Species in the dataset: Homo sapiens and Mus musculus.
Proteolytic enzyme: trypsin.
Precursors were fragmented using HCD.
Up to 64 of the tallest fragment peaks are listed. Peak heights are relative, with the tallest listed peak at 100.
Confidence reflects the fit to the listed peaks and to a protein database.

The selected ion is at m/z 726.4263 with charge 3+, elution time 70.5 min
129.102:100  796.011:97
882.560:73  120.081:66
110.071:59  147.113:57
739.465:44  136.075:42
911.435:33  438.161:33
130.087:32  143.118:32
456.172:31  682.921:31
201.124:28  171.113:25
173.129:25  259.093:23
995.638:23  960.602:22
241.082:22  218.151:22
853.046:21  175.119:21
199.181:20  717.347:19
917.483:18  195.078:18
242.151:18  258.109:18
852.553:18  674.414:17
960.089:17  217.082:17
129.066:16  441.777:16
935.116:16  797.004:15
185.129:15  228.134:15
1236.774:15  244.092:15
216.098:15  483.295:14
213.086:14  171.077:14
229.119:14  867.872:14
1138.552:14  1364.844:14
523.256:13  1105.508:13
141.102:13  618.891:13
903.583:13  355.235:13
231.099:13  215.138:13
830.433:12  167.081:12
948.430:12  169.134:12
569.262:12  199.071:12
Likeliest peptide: EENTIILQQLLPLRAQVAK (confident)
Formula: C97H169N27O29; Mass error: -0.4 ppm; Backbone bonds with an ion: 10 of 18; Taxon: Mus musculus; Measured neutral mass: 2176.257 Da; Order not fixed by the main ion series: N3-T4, Q9-L10, P12-V17
Assigned peaks:
129.102:100 [y1-H2O]  796.011:97 [y14 2+]
882.560:73 [y8]  120.081:66 [unknown]
110.071:59 [unknown]  147.113:57 [y1]
739.465:44 [y13 2+]  136.075:42 [unknown]
911.435:33 [unknown]  438.161:33 [unknown]
130.087:32 [y1-NH3]  143.118:32 [unknown]
456.172:31 [b4-H2O]  682.921:31 [y12 2+]
201.124:28 [y2-NH3]  171.113:25 [unknown]
173.129:25 [unknown]  259.093:23 [b2]
995.638:23 [y9]  960.602:22 [unknown]
241.082:22 [b2-H2O]  218.151:22 [y2]
853.046:21 [unknown]  175.119:21 [unknown]
199.181:20 [unknown]  717.347:19 [unknown]
917.483:18 [unknown]  195.078:18 [unknown]
242.151:18 [unknown]  258.109:18 [unknown]
852.553:18 [y15 2+]  674.414:17 [y12-NH3 2+]
960.089:17 [y17 2+]  217.082:17 [unknown]
129.066:16 [unknown]  441.777:16 [y8 2+]
935.116:16 [unknown]  797.004:15 [unknown]
185.129:15 [unknown]  228.134:15 [unknown]
1236.774:15 [y11]  244.092:15 [unknown]
216.098:15 [unknown]  483.295:14 [int. ILQQ]
213.086:14 [unknown]  171.077:14 [unknown]
229.119:14 [unknown]  867.872:14 [unknown]
1138.552:14 [unknown]  1364.844:14 [y12]
523.256:13 [unknown]  1105.508:13 [unknown]
141.102:13 [unknown]  618.891:13 [y11 2+]
903.583:13 [unknown]  355.235:13 [int. ILQ]
231.099:13 [a2]  215.138:13 [unknown]
830.433:12 [unknown]  167.081:12 [unknown]
948.430:12 [unknown]  169.134:12 [unknown]
569.262:12 [b5-H2O]  199.071:12 [unknown]